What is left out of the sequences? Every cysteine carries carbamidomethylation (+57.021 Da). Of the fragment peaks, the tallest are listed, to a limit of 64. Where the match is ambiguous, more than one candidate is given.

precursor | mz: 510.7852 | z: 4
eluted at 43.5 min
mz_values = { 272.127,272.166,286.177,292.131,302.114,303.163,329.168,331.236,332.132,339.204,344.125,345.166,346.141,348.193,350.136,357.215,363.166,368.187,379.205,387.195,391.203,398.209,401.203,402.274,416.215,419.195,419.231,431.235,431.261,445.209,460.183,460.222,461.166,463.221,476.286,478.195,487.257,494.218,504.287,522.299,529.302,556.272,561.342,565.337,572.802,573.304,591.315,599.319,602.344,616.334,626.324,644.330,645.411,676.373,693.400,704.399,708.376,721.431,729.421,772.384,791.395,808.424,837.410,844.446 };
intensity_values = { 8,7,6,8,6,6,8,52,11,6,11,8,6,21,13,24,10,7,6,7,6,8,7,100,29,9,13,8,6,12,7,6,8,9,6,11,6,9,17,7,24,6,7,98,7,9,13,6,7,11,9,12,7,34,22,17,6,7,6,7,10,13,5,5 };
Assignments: y3 (331.24) | y4 (402.27) | y5 (565.34) | y6 (693.40) | y7 (808.42) | b3 (357.22) | b4 (504.29) | b5 (591.32) | b6 (704.40) | y6-NH3 (676.37) | y7-NH3 (791.40) | b3-H2O (339.20) | b4-NH3 (487.26) | b5-H2O (573.30) | a4 (476.29) | internal-QY (292.13) | internal-FSL (348.19) | internal-DFS (350.14) | internal-QYA (363.17) | internal-KDF (391.20) | internal-ETGL (401.20) | internal-KETG (416.22) | internal-YAIA (419.23) | internal-DFSL (463.22) | internal-DQYA (478.20)
Rank 1: LKDFSLKETGLDQYAIAK (99%)
Modified residues: none
Chemical formula: C93H150N22O29
Calculated mass: 2039.0939 Da
Error: +8.7 ppm
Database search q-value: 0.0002
Precursor neutral mass: 2039.112 Da

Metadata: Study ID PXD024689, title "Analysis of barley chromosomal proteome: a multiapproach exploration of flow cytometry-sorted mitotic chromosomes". The sample was sourced from Hordeum vulgare. The study characterises the proteome of barley mitotic metaphase chromosomes purified by flow cytometric sorting, testing several nuclease-assisted protein extraction and peptide fractionation protocols. Enrichment of chromosomal proteins was assessed against the original root-tip homogenate and the chromosome-depleted fraction. Cleavage enzyme: trypsin. MS used: maXis.